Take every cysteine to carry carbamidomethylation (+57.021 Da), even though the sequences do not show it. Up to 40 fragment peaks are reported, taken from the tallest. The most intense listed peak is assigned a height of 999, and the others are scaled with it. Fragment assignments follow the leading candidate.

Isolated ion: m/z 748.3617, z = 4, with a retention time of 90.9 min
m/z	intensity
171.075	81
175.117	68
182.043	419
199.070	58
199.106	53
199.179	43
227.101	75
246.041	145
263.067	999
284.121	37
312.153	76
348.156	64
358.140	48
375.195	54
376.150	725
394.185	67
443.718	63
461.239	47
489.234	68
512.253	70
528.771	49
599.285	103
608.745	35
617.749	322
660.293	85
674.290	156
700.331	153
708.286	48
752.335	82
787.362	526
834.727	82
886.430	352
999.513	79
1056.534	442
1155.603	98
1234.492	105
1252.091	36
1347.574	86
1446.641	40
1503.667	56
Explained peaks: 175.117 (y_1), 199.070 (b_2-CH4SO), 199.106 (int PE-CO), 227.101 (int PE), 263.067 (b_2), 284.121 (int PEG), 312.153 (b_3-CH4SO), 348.156 (a_3), 358.140 (b_3-H2O), 375.195 (y_3), 376.150 (b_3), 394.185 (y_7²⁺), 443.718 (y_8²⁺), 461.239 (a_4), 489.234 (b_4), 512.253 (y_4), 528.771 (y_10²⁺), 599.285 (y_5), 700.331 (y_6), 787.362 (y_7), 834.727 (y_23³⁺), 886.430 (y_8), 999.513 (y_9), 1056.534 (y_10), 1155.603 (y_11)
Potential peptides:
- DM(ox)LLPEGATDHYFTDLVGLVSTSHAER (almost certain)
Modified residues: oxidation on M2; Molecular formula: C130H200N34O45S; Monoisotopic mass: 2989.4128 Da; Share of listed intensity explained: 72%; Backbone bonds with an ion: 13 of 26; Protein: Dolichyl-diphosphooligosaccharide--protein glycosyltransferase subunit 1 (OST1, P41543); Organism: Saccharomyces cerevisiae; Measured neutral mass: 2989.418 Da; Cleavage: one end was not made by the enzyme

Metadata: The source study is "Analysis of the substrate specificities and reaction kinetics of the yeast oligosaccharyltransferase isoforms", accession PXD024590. The origin of the sample is Saccharomyces cerevisiae. The study compares the two isoforms of the yeast oligosaccharyltransferase complex, containing either Ost3p or Ost6p, purified from engineered strains that express only one isoform. Mass spectrometry of the purified complexes measured glycosylation site occupancy (after EndoH treatment) and site-specific glycan profiles on the complex glycoproteins Stt3p, Wbp1p and Ost1p. Kinetic assays with synthetic peptides and lipid-linked oligosaccharides were done separately by UPLC. Recorded for this sample: strain: BY4742 derivative; material: purified oligosaccharyltransferase complex; genotype: OST3 complex only (ost6 deletion, OST3 overexpression, OST4-1D4 tag); extract: tryptic peptides, EndoH deglycosylated. Proteins were digested with trypsin. Measured on Q Exactive (HCD).